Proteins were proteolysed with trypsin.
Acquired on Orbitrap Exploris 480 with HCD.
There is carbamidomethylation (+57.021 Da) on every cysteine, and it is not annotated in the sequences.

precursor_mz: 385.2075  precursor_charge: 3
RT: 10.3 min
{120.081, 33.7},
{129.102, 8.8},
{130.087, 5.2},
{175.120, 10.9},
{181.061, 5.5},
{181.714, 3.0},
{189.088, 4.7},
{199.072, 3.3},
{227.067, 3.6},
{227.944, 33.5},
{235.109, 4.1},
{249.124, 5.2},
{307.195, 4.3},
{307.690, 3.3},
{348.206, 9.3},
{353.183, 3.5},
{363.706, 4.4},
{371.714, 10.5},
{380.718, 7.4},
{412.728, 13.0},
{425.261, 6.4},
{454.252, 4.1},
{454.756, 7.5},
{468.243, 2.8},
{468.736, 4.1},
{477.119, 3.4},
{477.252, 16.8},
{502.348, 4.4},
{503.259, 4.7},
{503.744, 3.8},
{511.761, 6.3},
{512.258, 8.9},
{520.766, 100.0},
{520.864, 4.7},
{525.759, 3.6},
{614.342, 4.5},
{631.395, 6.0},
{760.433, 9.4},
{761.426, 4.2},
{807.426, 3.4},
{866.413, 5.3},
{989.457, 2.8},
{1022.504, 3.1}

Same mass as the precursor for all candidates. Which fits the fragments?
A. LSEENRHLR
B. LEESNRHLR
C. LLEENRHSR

A = LSEENRHLR. Matched b and y ions by option: 7 for A, 5 for B and 2 for C.

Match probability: 99%
Peak annotations:
  520.766 y8++
  477.252 y7++
  412.728 y6++
  175.120 y1
  348.206 y5++
  425.261 y3
  511.761 y8-H2O++
  866.413 b7
  468.736 y7-NH3++
  807.426 y6-NH3
  1022.504 y8-H2O
  468.243 y7-H2O++